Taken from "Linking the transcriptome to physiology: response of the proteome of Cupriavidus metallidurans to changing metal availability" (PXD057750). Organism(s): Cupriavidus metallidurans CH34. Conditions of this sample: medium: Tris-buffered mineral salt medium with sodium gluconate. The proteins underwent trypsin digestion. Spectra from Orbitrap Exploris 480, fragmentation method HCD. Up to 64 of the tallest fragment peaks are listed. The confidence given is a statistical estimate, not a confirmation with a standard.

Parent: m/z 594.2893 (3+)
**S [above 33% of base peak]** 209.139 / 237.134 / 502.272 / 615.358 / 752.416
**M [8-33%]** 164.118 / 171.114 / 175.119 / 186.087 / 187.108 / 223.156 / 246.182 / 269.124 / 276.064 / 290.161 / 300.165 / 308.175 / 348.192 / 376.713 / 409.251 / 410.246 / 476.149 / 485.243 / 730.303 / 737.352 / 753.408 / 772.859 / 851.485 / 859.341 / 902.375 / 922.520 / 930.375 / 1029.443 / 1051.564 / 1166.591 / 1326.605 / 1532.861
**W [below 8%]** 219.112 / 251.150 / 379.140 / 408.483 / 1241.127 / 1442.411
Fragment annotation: y1+ +R at 175.119, y6+ at 502.272, y7+ +I at 615.358, y8+ +H at 752.416, y8++ at 376.713, y9+ +V at 851.485, y10+ +A at 922.520, y11+ +E at 1051.564, y12+ +D at 1166.591, y14++ +FC[Carbamidomethyl] at 737.352, y15++ +A at 772.859, b2+ +HV at 237.134, b3+ +A at 308.175, b6+ +FC[Carbamidomethyl]D at 730.303, b7+ +E at 859.341, b8+ +A at 930.375, b9+ +V at 1029.443, y3-NH3+ at 300.165, y6-NH3+ at 485.243, b3-H2O+ at 290.161, a2+ at 209.139, int. VA at 171.114, int. GGA at 186.087, int. AF at 219.112, int. HI-CO at 223.156, int. HI at 251.150, int. C[Carbamidomethyl]D at 276.064, int. AFC[Carbamidomethyl] at 379.140
Ranked matches:
- HVAFC[Carbamidomethyl]DEAVHIGGAAAR (very high)
Modified residues: carbamidomethylation on C5
Chemical formula: C76H117N25O23S
Theoretical neutral mass: 1779.8475 Da
Matched intensity: 80%
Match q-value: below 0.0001
From protein: Acetyl-CoA carboxylase, biotin carboxylase subunit (accC, Q1LQT2)
Organism: Cupriavidus metallidurans
Precursor neutral mass: 1779.846 Da